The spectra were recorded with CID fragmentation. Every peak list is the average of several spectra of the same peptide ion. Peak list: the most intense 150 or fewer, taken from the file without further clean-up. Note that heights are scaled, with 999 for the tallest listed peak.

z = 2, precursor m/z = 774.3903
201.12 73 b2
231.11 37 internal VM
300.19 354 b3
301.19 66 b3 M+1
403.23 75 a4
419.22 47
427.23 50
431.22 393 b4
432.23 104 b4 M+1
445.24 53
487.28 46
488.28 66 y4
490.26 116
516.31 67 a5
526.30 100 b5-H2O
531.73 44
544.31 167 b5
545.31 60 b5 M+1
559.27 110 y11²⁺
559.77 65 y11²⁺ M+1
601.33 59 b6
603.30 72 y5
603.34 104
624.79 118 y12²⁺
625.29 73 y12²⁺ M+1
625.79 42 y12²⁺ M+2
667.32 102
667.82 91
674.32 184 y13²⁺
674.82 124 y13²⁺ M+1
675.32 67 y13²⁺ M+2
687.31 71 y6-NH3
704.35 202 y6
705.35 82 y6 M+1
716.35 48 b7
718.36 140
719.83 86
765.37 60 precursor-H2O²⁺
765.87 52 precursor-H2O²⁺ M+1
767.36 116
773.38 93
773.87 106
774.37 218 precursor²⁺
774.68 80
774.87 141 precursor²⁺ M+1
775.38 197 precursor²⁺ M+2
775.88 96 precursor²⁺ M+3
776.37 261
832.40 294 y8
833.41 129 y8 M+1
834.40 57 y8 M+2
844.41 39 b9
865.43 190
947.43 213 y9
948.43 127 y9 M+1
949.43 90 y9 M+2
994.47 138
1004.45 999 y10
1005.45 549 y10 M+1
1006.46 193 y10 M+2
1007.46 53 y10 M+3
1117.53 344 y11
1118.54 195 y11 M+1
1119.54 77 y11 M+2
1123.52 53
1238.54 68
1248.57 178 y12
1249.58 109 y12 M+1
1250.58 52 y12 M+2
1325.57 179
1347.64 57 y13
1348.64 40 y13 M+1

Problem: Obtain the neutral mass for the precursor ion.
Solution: The expression (m/z − 1.00728) × 2 evaluates to 1546.766 Da.

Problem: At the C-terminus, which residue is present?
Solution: Residue: arginine (R).

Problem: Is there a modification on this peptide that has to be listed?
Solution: None to report.

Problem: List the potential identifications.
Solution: TVVMIGDGATDLEAR
ID confidence: near certain